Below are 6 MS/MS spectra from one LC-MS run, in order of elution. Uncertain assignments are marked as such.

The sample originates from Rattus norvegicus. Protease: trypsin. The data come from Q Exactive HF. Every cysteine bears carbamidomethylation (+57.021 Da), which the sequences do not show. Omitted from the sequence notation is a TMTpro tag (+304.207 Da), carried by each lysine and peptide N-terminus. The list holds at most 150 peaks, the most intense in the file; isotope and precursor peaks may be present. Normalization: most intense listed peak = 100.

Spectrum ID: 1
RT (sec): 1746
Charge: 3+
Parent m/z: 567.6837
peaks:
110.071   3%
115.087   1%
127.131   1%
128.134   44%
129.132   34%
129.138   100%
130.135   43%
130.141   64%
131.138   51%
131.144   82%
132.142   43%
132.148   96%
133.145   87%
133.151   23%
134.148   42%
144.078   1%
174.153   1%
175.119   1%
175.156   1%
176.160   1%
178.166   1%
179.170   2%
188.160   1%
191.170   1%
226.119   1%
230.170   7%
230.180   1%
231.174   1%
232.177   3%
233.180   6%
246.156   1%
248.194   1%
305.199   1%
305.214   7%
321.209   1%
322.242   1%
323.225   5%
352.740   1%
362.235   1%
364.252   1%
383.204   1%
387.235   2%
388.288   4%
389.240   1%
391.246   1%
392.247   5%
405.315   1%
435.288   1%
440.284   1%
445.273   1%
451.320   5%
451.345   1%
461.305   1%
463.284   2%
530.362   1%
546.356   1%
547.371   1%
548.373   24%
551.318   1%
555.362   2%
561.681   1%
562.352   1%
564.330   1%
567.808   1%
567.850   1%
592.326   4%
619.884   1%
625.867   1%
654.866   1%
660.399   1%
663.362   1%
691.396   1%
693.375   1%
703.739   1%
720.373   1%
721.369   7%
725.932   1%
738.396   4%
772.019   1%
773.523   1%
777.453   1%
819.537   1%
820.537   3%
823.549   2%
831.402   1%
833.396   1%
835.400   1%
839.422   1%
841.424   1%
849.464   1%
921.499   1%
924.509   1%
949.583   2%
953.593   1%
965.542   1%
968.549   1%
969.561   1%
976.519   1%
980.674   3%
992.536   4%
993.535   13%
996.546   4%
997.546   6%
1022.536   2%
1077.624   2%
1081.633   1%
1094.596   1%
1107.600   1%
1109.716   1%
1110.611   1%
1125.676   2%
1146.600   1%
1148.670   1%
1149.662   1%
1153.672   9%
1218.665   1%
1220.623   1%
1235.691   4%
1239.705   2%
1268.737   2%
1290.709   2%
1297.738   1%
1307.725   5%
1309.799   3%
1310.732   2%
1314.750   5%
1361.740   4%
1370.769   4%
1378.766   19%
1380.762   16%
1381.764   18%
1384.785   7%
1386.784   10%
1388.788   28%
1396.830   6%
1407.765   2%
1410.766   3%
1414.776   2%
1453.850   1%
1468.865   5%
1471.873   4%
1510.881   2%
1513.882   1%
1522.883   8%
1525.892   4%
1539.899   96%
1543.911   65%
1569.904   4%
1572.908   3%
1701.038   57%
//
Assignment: EAESKPK [fair]; alternatively EASEKPK [speculative]
Matched peaks for the first candidate:
451.320 → y(1)+
548.373 → y(2)+
980.674 → y(3)+
721.369 → b(4)+
1153.672 → b(5)+
625.867 → b(6)++
530.362 → y(2)-H2O+
693.375 → a(4)+
1125.676 → a(5)+
561.681 → precursor-H2O+++
1701.038 → precursor+
305.214 → cleaved tag
127.131 → reporter
128.134 → reporter
129.132 → reporter
129.138 → reporter
130.135 → reporter
130.141 → reporter
131.138 → reporter
131.144 → reporter
132.142 → reporter
132.148 → reporter
133.145 → reporter
133.151 → reporter
134.148 → reporter

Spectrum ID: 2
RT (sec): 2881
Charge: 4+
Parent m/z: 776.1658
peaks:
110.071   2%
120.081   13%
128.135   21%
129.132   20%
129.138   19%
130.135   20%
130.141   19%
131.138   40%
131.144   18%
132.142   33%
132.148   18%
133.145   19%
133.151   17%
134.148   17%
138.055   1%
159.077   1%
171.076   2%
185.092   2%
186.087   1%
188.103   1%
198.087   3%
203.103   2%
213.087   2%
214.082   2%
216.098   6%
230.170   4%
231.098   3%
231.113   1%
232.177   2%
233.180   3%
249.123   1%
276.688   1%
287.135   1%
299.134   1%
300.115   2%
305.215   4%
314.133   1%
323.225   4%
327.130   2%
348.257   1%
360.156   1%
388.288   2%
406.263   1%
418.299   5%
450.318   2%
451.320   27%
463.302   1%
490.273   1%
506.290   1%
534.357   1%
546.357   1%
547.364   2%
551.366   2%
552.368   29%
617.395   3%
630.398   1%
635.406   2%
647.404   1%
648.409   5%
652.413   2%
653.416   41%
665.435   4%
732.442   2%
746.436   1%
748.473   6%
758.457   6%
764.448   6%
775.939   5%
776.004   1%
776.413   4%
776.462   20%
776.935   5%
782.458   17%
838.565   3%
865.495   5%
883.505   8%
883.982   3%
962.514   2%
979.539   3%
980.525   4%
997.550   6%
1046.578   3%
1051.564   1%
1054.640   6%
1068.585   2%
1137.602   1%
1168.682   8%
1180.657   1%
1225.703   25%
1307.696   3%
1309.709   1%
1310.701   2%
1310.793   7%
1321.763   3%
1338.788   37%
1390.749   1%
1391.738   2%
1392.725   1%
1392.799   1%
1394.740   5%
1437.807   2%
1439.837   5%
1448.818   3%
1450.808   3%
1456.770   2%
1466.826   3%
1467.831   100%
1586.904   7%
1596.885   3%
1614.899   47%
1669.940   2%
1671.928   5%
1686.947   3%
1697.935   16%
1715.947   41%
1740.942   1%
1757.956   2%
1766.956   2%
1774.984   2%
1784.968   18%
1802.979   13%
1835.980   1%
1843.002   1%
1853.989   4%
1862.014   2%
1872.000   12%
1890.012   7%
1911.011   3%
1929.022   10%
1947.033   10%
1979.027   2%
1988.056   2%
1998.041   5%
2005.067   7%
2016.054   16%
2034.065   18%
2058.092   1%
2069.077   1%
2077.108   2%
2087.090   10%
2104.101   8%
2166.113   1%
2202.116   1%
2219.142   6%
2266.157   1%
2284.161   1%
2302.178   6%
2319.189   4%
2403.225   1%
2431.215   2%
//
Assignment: TKSENGLEFTSSGSANTETTK [firm]
Matched peaks:
451.320 → y(1)+
552.368 → y(2)+
276.688 → y(2)++
653.416 → y(3)+
782.458 → y(4)+
883.505 → y(5)+
997.550 → y(6)+
1068.585 → y(7)+
406.263 → b(1)+
838.565 → b(2)+
463.302 → b(3)++
1054.640 → b(4)+
1168.682 → b(5)+
1225.703 → b(6)+
1338.788 → b(7)+
1467.831 → b(8)+
1614.899 → b(9)+
1715.947 → b(10)+
1802.979 → b(11)+
1890.012 → b(12)+
1947.033 → b(13)+
2034.065 → b(14)+
2219.142 → b(16)+
534.357 → y(2)-H2O+
635.406 → y(3)-H2O+
764.448 → y(4)-H2O+
865.495 → y(5)-H2O+
979.539 → y(6)-H2O+
980.525 → y(6)-NH3+
490.273 → y(6)-H2O++
1051.564 → y(7)-NH3+
1137.602 → y(8)-H2O+
1321.763 → b(7)-NH3+
1450.808 → b(8)-NH3+
1596.885 → b(9)-H2O+
1697.935 → b(10)-H2O+
1784.968 → b(11)-H2O+
1872.000 → b(12)-H2O+
1929.022 → b(13)-H2O+
2016.054 → b(14)-H2O+
2087.090 → b(15)-H2O+
2202.116 → b(16)-NH3+
2302.178 → b(17)-H2O+
2431.215 → b(18)-H2O+
1310.793 → a(7)+
1439.837 → a(8)+
1586.904 → a(9)+
1774.984 → a(11)+
1862.014 → a(12)+
159.077 → SA internal
185.092 → TT-H2O internal
186.087 → AN internal
188.103 → NT-CO internal
198.087 → NT-H2O internal
203.103 → TT internal
213.087 → TE-H2O internal
216.098 → NT internal
231.098 → TE internal
231.113 → FT-H2O internal
249.123 → FT internal
287.135 → ANT internal
120.081 → imm(F)
305.215 → cleaved tag
128.135 → reporter
129.132 → reporter
129.138 → reporter
130.135 → reporter
130.141 → reporter
131.138 → reporter
131.144 → reporter
132.142 → reporter
132.148 → reporter
133.145 → reporter
133.151 → reporter
134.148 → reporter

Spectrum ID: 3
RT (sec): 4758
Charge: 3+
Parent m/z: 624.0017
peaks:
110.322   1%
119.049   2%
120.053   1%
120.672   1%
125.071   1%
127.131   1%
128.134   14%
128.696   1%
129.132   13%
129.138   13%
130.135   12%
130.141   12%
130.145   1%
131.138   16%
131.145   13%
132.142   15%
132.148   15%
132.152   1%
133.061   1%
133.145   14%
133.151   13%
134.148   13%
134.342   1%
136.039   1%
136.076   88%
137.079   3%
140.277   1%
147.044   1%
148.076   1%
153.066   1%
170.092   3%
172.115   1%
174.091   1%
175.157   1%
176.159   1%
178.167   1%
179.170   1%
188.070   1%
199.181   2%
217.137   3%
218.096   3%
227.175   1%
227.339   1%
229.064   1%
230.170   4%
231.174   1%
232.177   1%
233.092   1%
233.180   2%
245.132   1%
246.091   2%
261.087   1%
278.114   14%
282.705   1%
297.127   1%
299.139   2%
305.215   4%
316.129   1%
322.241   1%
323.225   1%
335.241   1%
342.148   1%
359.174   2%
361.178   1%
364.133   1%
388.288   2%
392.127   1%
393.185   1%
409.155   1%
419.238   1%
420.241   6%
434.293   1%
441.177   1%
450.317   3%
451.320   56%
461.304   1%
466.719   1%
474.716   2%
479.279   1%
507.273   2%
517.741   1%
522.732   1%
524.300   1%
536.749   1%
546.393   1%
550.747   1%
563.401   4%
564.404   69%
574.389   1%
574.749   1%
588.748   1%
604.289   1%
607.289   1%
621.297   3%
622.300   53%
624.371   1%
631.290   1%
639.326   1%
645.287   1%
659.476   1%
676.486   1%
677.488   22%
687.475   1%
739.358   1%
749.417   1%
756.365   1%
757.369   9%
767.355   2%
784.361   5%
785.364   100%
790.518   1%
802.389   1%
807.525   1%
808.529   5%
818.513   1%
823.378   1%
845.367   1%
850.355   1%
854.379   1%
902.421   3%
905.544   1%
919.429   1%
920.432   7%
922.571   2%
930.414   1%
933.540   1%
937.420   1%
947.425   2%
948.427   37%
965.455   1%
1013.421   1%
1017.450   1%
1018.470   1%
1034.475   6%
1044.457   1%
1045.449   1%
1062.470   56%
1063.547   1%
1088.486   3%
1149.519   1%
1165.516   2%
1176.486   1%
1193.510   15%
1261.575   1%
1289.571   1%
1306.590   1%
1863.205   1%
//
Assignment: DSDYYNMLLK [firm]
Matched peaks:
451.320 → y(1)+
564.404 → y(2)+
282.705 → y(2)++
677.488 → y(3)+
808.529 → y(4)+
922.571 → y(5)+
420.241 → b(1)+
507.273 → b(2)+
622.300 → b(3)+
785.364 → b(4)+
948.427 → b(5)+
1062.470 → b(6)+
1193.510 → b(7)+
1306.590 → b(8)+
434.293 → y(1)-NH3+
546.393 → y(2)-H2O+
659.476 → y(3)-H2O+
790.518 → y(4)-H2O+
905.544 → y(5)-NH3+
604.289 → b(3)-H2O+
767.355 → b(4)-H2O+
930.414 → b(5)-H2O+
1044.457 → b(6)-H2O+
1045.449 → b(6)-NH3+
1176.486 → b(7)-NH3+
1289.571 → b(8)-NH3+
479.279 → a(2)+
757.369 → a(4)+
920.432 → a(5)+
1034.475 → a(6)+
1165.516 → a(7)+
199.181 → LL-CO internal
217.137 → ML-CO internal
218.096 → NM-CO internal
227.175 → LL internal
245.132 → ML internal
246.091 → NM internal
278.114 → YN internal
359.174 → NML internal
409.155 → YNM internal
441.177 → YYN internal
136.076 → imm(Y)
305.215 → cleaved tag
127.131 → reporter
128.134 → reporter
129.132 → reporter
129.138 → reporter
130.135 → reporter
130.141 → reporter
130.145 → reporter
131.138 → reporter
131.145 → reporter
132.142 → reporter
132.148 → reporter
132.152 → reporter
133.145 → reporter
133.151 → reporter
134.148 → reporter
137.079 → imm(Y) 13C

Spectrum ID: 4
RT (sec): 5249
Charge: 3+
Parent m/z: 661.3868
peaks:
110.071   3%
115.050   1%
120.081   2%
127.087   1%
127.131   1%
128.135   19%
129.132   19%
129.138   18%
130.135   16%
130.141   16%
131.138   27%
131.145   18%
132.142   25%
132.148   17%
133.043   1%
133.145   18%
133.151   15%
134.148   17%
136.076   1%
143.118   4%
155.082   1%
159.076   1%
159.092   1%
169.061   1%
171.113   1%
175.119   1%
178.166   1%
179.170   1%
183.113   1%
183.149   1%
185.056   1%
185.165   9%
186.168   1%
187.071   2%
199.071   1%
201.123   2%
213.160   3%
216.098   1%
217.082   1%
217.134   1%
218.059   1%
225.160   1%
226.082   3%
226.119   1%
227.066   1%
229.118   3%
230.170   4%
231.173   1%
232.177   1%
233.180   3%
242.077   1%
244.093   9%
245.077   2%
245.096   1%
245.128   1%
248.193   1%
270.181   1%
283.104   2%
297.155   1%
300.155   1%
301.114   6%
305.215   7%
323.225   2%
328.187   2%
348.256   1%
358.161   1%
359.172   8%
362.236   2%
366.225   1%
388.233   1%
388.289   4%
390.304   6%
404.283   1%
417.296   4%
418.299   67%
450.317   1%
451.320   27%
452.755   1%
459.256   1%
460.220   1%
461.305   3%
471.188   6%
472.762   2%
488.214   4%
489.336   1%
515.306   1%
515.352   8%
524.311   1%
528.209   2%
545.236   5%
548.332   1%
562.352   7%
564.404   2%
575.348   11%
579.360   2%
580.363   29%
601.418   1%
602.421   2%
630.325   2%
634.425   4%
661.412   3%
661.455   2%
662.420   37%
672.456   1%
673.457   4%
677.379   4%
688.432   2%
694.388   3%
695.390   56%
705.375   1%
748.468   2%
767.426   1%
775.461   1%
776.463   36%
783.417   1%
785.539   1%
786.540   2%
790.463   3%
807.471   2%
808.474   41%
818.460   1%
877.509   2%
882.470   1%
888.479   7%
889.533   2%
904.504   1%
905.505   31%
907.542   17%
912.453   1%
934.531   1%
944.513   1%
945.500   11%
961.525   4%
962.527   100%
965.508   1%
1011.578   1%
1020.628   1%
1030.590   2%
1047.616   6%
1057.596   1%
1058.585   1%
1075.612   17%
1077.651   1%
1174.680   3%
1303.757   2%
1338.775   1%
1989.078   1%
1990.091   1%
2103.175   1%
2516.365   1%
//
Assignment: LPFNEGIVLDEK [firm]
Matched peaks:
451.320 → y(1)+
580.363 → y(2)+
695.390 → y(3)+
808.474 → y(4)+
907.542 → y(5)+
1020.628 → y(6)+
1077.651 → y(7)+
418.299 → b(1)+
515.352 → b(2)+
776.463 → b(4)+
905.505 → b(5)+
962.527 → b(6)+
1075.612 → b(7)+
1174.680 → b(8)+
562.352 → y(2)-H2O+
677.379 → y(3)-H2O+
790.463 → y(4)-H2O+
889.533 → y(5)-H2O+
888.479 → b(5)-NH3+
944.513 → b(6)-H2O+
945.500 → b(6)-NH3+
1057.596 → b(7)-H2O+
1058.585 → b(7)-NH3+
390.304 → a(1)+
634.425 → a(3)+
748.468 → a(4)+
877.509 → a(5)+
934.531 → a(6)+
1047.616 → a(7)+
143.118 → GI-CO internal
159.076 → EG-CO internal
169.061 → EG-H2O internal
171.113 → GI internal
185.165 → IV-CO internal
187.071 → EG internal
201.123 → LD-CO internal
213.160 → IV internal
216.098 → NE-CO internal
217.082 → DE-CO internal
217.134 → PF-CO internal
226.082 → NE-H2O internal
227.066 → DE-H2O internal
229.118 → LD internal
244.093 → NE internal
245.077 → DE internal
245.128 → PF internal
270.181 → GIV internal
283.104 → NEG-H2O internal
300.155 → EGI internal
301.114 → NEG internal
328.187 → VLD internal
358.161 → LDE internal
359.172 → PFN internal
488.214 → PFNE internal
545.236 → PFNEG internal
120.081 → imm(F)
305.215 → cleaved tag
127.131 → reporter
128.135 → reporter
129.132 → reporter
129.138 → reporter
130.135 → reporter
130.141 → reporter
131.138 → reporter
131.145 → reporter
132.142 → reporter
132.148 → reporter
133.145 → reporter
133.151 → reporter
134.148 → reporter
186.168 → IV-CO internal 13C
245.096 → NE internal 13C

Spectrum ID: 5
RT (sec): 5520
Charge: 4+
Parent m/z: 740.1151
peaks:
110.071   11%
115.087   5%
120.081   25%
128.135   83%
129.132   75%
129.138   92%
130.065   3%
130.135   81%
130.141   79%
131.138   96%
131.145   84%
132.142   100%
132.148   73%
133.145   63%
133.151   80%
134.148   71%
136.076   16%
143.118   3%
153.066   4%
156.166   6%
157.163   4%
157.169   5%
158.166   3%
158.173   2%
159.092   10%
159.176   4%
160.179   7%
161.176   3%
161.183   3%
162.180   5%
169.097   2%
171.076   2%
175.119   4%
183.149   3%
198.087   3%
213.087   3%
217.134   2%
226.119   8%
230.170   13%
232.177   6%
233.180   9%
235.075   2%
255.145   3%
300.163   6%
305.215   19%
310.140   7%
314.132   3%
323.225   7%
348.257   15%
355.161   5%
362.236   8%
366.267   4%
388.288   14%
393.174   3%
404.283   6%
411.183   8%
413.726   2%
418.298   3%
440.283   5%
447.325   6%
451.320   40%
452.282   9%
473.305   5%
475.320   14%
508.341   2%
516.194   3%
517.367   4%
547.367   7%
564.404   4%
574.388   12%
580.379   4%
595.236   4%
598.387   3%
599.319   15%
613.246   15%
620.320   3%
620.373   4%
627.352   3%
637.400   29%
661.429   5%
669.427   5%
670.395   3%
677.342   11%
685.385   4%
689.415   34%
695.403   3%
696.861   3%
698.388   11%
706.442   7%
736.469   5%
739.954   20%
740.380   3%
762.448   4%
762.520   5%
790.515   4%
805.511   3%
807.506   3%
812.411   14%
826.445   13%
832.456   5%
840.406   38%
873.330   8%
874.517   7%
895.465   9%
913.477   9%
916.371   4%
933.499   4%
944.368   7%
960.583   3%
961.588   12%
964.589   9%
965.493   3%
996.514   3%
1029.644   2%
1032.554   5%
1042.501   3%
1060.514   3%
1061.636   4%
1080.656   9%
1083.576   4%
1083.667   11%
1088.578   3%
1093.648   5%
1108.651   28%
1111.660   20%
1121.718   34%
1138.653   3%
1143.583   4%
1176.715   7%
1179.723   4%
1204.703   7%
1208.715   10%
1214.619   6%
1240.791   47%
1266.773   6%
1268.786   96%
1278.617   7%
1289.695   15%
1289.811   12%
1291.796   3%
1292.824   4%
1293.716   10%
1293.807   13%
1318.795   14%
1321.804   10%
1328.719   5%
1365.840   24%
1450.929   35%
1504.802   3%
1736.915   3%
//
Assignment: FM(ox)VQSM(ox)FAPPDTSDMEAVWK [firm]
Matched peaks:
451.320 → y(1)+
637.400 → y(2)+
736.469 → y(3)+
807.506 → y(4)+
452.282 → b(1)+
599.319 → b(2)+
698.388 → b(3)+
826.445 → b(4)+
913.477 → b(5)+
1060.514 → b(6)+
1278.617 → b(8)+
620.373 → y(2)-NH3+
677.342 → y(9)-NH3++
762.448 → b(4)-CH4SO+
895.465 → b(5)-H2O+
996.514 → b(6)-CH4SO+
1042.501 → b(6)-H2O+
1143.583 → b(7)-CH4SO+
1214.619 → b(8)-CH4SO+
670.395 → a(3)+
310.140 → PPD internal
516.194 → PDTSD internal
613.246 → PPDTSD internal
120.081 → imm(F)
159.092 → imm(W)
305.215 → cleaved tag
128.135 → reporter
129.132 → reporter
129.138 → reporter
130.135 → reporter
130.141 → reporter
131.138 → reporter
131.145 → reporter
132.142 → reporter
132.148 → reporter
133.145 → reporter
133.151 → reporter
134.148 → reporter

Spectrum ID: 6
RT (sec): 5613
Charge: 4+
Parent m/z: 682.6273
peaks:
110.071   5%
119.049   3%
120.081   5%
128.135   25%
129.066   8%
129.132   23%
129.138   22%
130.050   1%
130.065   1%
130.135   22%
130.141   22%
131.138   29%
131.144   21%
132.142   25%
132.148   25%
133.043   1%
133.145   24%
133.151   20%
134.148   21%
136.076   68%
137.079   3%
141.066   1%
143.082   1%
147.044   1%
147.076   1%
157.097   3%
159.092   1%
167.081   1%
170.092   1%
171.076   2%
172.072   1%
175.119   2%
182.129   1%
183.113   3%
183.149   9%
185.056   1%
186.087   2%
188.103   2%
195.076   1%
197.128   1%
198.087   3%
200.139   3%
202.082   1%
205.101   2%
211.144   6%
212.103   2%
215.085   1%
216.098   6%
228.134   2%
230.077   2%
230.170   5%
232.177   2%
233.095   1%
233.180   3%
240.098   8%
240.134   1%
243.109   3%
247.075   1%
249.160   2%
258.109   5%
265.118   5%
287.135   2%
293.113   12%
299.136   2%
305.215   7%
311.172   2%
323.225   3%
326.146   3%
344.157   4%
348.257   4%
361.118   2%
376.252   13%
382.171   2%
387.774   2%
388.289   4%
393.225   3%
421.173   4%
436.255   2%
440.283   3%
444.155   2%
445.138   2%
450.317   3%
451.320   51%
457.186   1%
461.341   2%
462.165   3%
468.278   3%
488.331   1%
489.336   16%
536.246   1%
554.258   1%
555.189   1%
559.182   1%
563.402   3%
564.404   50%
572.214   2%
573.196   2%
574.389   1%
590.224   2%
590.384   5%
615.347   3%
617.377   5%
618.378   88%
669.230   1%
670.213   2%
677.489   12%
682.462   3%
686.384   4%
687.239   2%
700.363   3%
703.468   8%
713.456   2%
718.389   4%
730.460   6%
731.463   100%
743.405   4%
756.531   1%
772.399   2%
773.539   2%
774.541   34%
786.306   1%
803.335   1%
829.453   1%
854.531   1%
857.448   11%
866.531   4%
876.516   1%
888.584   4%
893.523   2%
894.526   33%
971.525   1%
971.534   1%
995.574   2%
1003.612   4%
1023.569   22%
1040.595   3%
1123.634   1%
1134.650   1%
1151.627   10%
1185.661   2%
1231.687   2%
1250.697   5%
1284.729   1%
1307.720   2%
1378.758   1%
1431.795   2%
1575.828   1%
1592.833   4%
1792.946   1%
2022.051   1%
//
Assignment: AIEIYEQVGANTMDNPLLK [firm]
Matched peaks:
451.320 → y(1)+
564.404 → y(2)+
677.489 → y(3)+
774.541 → y(4)+
387.774 → y(4)++
888.584 → y(5)+
1003.612 → y(6)+
1134.650 → y(7)+
376.252 → b(1)+
489.336 → b(2)+
618.378 → b(3)+
731.463 → b(4)+
894.526 → b(5)+
1023.569 → b(6)+
1151.627 → b(7)+
1250.697 → b(8)+
1307.720 → b(9)+
1378.758 → b(10)+
756.531 → y(4)-H2O+
713.456 → b(4)-H2O+
876.516 → b(5)-H2O+
1575.828 → b(12)-H2O+
348.257 → a(1)+
461.341 → a(2)+
590.384 → a(3)+
703.468 → a(4)+
866.531 → a(5)+
995.574 → a(6)+
1123.634 → a(7)+
129.066 → GA internal
157.097 → VG internal
183.149 → PL-CO internal
186.087 → AN internal
188.103 → NT-CO internal
198.087 → NT-H2O internal
200.139 → QV-CO internal
202.082 → DN-CO internal
205.101 → TM-CO internal
211.144 → PL internal
212.103 → NP internal
215.085 → TM-H2O internal
216.098 → NT internal
228.134 → QV internal
230.077 → DN internal
233.095 → TM internal
240.098 → EQ-H2O internal
243.109 → GAN internal
247.075 → MD internal
258.109 → EQ internal
265.118 → YE-CO internal
287.135 → ANT internal
293.113 → YE internal
344.157 → GANT internal
361.118 → MDN internal
421.173 → YEQ internal
462.165 → NTMD internal
136.076 → imm(Y)
305.215 → cleaved tag
128.135 → reporter
129.132 → reporter
129.138 → reporter
130.135 → reporter
130.141 → reporter
131.138 → reporter
131.144 → reporter
132.142 → reporter
132.148 → reporter
133.145 → reporter
133.151 → reporter
134.148 → reporter
137.079 → imm(Y) 13C